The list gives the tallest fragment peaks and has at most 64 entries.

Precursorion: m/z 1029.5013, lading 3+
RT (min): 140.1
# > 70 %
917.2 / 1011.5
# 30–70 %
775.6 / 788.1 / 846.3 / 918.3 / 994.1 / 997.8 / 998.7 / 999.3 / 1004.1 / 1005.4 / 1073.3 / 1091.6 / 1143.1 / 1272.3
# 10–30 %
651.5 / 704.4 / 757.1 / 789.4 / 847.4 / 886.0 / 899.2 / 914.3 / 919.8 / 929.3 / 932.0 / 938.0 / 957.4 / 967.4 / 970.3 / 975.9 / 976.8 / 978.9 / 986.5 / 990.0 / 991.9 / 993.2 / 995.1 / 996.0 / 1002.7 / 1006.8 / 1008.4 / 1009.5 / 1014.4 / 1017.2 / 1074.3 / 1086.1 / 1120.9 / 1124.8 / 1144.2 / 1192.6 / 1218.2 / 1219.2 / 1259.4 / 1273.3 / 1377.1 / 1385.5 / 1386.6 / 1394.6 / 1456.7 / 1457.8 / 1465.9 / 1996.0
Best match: [TMT6plex]-ASASASAAASSPAGGGAEALELLEHC[Carbamidomethyl]GVC[Carbamidomethyl]R (0.99)
PTMs: a TMT 6/10/11-plex tag on the N-terminus, carbamidomethylation on C26 and carbamidomethylation on C29
Monoisotopic mass: 3085.4760 Da
Intensity explained: 43%
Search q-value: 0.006
From protein: Transcription intermediary factor 1-beta (TRIM28, Q13263)
Residues: 40-69
Protein's organism: Homo sapiens
Specificity: one end was not made by the enzyme
Order taken from the database: S2-S6, A9-S10, P12-A13, G15-A19, H25-R30
Peak labels: 788.1 y6; 917.2 y7; 1143.1 y9; 1272.3 y10; 1385.5 y11; 886.0 y16²⁺; 914.3 y17²⁺; 998.7 y19²⁺; 1120.9 y22²⁺; 929.3 y29³⁺; 704.4 b6; 846.3 b8; 1004.1 b10; 1091.6 b11; 1259.4 b13; 757.1 b7-H2O; 1073.3 b11-H2O; 1456.7 b29²⁺ or y12; 847.4 b8 M+1; 918.3 y7 M+1; 1074.3 b11-H2O M+1; 1144.2 y9 M+1; 1273.3 y10 M+1

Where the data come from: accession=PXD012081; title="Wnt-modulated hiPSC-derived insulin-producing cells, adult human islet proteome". Taxon: Homo sapiens. Recorded for this sample: run type: fraction series; material: hiPSC-derived pancreatic endocrine cells and adult pancreatic islets (mixed in TMT pool); extract: basic pH reversed-phase peptide fraction. Enzymatic digestion was performed using trypsin. Precursors were fragmented using CID; instrument: Orbitrap Fusion. Fragment m/z values are accurate only to about 0.5.